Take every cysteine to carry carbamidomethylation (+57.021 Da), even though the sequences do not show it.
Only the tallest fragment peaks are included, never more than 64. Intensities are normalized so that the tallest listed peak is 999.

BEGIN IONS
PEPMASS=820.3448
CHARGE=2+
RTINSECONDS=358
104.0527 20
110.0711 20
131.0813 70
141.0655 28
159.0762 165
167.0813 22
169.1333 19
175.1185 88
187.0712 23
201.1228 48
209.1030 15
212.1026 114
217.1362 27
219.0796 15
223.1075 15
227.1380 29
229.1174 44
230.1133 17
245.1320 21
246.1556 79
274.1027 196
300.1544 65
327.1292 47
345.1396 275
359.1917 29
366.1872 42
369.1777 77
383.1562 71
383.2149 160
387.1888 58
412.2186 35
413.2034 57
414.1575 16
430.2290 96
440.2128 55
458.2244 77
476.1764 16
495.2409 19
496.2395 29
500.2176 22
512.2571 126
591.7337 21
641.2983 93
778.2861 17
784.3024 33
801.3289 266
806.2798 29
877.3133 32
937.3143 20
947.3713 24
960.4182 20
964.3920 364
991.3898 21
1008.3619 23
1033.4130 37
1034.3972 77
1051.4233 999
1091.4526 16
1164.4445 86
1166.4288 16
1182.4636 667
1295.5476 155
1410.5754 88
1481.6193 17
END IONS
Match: ASADLMSYCEEHAR, 99%
Formula: C66H102N20O25S2; Monoisotopic mass: 1638.6766 Da; Precursor error: -1.0 ppm; Matched intensity: 88%; Bond coverage: 12 of 13
Marked peaks:
y8 1051.4233
y9 1182.4636
y7 964.3920
b4 345.1396
y6 801.3289
internal-SAD 274.1027
b2 159.0762
y3 383.2149
y10 1295.5476
y4 512.2571
b3-H2O 212.1026
a5 430.2290
y5 641.2983
y11 1410.5754
y1 175.1185
y9-H2O 1164.4445
y2 246.1556
y8-NH3 1034.3972
b5 458.2244
a2 131.0813
internal-ADL 300.1544
internal-SADL 387.1888
b5-H2O 440.2128
internal-DL-CO 201.1228
b4-H2O 327.1292
internal-DL 229.1174
y3-NH3 366.1872
y8-H2O 1033.4130
y6-NH3 784.3024
b2-H2O 141.0655
internal-LM-CO 217.1362
y7-NH3 947.3713
internal-AD 187.0712
y9++ 591.7337
internal-LM 245.1320
immonium H 110.0711
immonium M 104.0527
b3 230.1133
y12 1481.6193
internal-HA 209.1030
internal-MS 219.0796

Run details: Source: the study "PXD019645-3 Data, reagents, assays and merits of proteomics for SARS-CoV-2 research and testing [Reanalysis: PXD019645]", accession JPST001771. Cell lysates digested, peptides fractionated into many fractions (possibly stable isotope labelled), analysed by LC-MS/MS on an Orbitrap Fusion Lumos; reanalysed with MaxQuant. Sample details: material: cells. Proteins were cut into peptides with trypsin. The experiment used Orbitrap Fusion Lumos as its mass spectrometer.